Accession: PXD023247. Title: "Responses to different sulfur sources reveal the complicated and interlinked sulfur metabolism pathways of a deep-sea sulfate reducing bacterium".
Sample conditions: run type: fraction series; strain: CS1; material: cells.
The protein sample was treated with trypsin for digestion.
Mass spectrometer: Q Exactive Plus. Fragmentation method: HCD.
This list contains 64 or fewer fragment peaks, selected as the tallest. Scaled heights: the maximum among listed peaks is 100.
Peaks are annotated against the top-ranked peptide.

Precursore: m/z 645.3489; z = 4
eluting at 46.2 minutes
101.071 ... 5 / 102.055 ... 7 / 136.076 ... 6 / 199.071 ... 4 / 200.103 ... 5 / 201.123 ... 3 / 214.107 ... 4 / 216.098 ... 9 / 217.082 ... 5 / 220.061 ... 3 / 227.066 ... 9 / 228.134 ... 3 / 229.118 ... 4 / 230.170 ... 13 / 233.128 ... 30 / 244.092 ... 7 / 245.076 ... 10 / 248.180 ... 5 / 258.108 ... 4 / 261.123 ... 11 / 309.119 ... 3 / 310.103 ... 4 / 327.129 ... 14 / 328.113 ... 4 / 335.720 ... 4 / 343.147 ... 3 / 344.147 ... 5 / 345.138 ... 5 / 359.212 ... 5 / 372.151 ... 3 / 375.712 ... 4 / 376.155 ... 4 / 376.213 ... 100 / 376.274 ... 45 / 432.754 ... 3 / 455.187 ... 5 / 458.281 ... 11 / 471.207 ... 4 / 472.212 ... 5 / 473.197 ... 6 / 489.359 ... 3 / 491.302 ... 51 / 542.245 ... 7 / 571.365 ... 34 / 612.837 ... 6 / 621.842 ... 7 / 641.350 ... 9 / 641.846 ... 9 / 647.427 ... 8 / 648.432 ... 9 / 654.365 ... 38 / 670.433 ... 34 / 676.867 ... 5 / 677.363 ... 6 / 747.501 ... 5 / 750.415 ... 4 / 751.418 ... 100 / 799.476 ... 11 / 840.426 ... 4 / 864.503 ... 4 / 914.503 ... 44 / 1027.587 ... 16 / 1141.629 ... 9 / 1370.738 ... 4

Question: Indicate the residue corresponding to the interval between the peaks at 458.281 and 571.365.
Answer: Spacing 113.084 -> leucine or isoleucine (L/I), residue mass 113.084.

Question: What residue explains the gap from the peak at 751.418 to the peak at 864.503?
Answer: The spacing comes out at 113.085. That corresponds to leucine or isoleucine (L/I), residue mass 113.084.

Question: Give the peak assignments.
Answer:
y1+: 376.274
y2+: 491.302
y3+: 654.365
y4+: 751.418
y4++: 376.213
y5+: 864.503
y5++: 432.754
b1+: 359.212
b2+: 458.281
b3+: 571.365
b4+: 670.433
b5+: 799.476
b6+: 914.503
b7+: 1027.587
b8+: 1141.629
b11+: 1370.738
internal DT-H2O: 199.071
internal AQ: 200.103
internal VE-CO: 201.123
internal NT: 216.098
internal DT: 217.082
internal ED-H2O: 227.066
internal LN: 228.134
internal VE: 229.118
internal PY-CO: 233.128
internal QD: 244.092
internal ED: 245.076
internal PY: 261.123
internal QDT-H2O: 327.129
internal VED: 344.147
internal QDT: 345.138
internal GAQD: 372.151
imm(Q): 101.071
imm(E): 102.055
imm(Y): 136.076
intact tag: 230.170

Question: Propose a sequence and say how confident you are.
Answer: [TMT6plex]-EVLVEDLNTGAQDTLPYDK[TMT6plex] [0.99]

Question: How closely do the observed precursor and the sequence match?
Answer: The error is +3.3 ppm, given a calculated m/z of 645.3468.

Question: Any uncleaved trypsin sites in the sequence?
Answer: Zero.